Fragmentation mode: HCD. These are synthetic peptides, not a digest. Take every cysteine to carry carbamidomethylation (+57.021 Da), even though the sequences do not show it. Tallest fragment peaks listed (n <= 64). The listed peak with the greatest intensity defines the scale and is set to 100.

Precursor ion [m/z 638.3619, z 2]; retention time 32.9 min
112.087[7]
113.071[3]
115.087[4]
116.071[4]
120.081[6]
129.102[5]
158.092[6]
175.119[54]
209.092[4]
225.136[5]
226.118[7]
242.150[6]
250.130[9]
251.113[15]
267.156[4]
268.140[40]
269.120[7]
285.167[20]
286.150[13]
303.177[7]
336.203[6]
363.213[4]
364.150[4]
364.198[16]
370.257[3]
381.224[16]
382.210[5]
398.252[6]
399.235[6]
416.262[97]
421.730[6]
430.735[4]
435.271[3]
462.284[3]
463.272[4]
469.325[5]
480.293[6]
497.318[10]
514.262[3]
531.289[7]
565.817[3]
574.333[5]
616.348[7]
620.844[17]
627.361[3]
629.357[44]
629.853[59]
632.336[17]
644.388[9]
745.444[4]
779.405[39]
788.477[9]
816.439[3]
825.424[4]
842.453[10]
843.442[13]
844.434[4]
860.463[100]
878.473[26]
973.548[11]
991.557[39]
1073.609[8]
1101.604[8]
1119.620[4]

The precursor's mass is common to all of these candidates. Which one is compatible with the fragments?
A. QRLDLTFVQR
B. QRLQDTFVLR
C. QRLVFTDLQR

Choose C, QRLVFTDLQR. In terms of matched b and y ions, the counts are 9 for A, 7 for B and 17 for C.

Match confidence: 99%
Identified fragments: 175.119: y1 | 303.177: y2 | 416.262: y3 | 531.289: y4 | 632.336: y5 | 779.405: y6 | 878.473: y7 | 991.557: y8 | 574.333: y9++ | 285.167: b2 | 398.252: b3 | 497.318: b4 | 644.388: b5 | 860.463: b7 | 430.735: b7++ | 973.548: b8 | 1101.604: b9 | 158.092: y1-NH3 | 286.150: y2-NH3 | 399.235: y3-NH3 | 514.262: y4-NH3 | 565.817: y9-NH3++ | 267.156: b2-H2O | 268.140: b2-NH3 | 381.224: b3-NH3 | 480.293: b4-NH3 | 627.361: b5-NH3 | 842.453: b7-H2O | 843.442: b7-NH3 | 421.730: b7-H2O++ | 370.257: a3 | 469.325: a4 | 1073.609: a9 | 629.357: precursor-H2O++ | 629.853: precursor-NH3++ | 242.150: internal LQ | 364.150: internal FTD | 112.087: imm(R-NH3) | 120.081: imm(F)